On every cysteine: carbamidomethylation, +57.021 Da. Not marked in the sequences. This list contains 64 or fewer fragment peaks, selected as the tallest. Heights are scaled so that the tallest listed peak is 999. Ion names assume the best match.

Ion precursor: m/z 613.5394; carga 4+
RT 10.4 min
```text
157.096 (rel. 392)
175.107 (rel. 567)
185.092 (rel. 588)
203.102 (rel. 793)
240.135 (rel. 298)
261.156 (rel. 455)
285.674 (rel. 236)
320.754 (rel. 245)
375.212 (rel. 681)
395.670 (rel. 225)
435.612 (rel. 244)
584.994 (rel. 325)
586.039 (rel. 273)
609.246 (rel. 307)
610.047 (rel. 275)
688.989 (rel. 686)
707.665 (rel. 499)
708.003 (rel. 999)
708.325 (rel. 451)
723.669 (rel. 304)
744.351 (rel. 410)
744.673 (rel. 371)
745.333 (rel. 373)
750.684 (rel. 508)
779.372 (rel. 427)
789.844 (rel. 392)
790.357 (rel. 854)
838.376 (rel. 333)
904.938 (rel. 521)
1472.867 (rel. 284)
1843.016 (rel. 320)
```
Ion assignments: 261.156 is y2 +NK, 779.372 is y6, 789.844 is y13^2, 203.102 is b2 +TT, 745.333 is b8, 185.092 is b2-H2O, 175.107 is a2
Best match: TTEGPSATKPDDKEQSKEM[Oxidation]NNK (0.60)
Precursor neutral mass: 2450.128 Da

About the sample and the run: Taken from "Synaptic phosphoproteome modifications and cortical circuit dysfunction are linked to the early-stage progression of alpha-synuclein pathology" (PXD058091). The sample derives from Mus musculus. Sample details: strain: C57; material: sensorimotor cortex homogenate; treatment: alpha-synuclein preformed fibrils; time: 3 months post-injection; extract: phosphopeptide enrichment (PolyMAC). Proteolysis: trypsin. Spectra from Orbitrap Fusion Lumos, fragmentation method HCD.